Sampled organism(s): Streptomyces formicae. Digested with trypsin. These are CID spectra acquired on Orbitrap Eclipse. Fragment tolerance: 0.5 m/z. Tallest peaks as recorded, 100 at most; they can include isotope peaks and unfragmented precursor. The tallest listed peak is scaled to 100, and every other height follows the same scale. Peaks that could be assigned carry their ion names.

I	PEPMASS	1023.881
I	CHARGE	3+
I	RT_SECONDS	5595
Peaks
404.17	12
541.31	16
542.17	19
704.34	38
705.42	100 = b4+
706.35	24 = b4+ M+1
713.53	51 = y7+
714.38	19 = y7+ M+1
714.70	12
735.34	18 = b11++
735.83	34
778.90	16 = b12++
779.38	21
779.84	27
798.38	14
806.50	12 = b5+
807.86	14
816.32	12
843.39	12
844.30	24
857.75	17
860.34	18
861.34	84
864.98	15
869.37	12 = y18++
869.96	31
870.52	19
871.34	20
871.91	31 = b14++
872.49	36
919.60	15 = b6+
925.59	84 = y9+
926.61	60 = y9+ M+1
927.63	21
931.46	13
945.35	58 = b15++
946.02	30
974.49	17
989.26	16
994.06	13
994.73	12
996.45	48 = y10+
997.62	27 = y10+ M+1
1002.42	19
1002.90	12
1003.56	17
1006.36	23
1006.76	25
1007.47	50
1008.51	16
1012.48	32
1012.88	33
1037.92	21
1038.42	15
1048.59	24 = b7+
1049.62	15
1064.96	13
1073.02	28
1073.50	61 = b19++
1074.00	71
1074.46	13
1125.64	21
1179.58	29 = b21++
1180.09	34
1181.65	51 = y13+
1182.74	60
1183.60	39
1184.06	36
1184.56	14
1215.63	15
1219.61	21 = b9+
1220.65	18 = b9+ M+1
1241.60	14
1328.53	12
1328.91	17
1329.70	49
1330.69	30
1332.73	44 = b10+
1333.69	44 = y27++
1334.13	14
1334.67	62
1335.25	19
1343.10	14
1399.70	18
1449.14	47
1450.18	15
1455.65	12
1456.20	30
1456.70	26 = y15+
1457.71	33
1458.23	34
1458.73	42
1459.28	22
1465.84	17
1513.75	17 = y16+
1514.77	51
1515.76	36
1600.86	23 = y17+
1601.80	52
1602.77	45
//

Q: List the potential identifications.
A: [+304.2071]-VSVDTLEGNLHSGQFGGAAPDALAALVR
Reliability: 99%
Could also be: none

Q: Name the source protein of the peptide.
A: Catalyzes the cleavage of p-aminobenzoyl-glutamate to p-aminobenzoate and glutamate, subunit A (KY5_0868, A0A291Q315), residues 206 to 233.

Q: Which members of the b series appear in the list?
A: b4, b5, b6, b7, b9, b10, b11, b12, b14, b15, b19 and b21.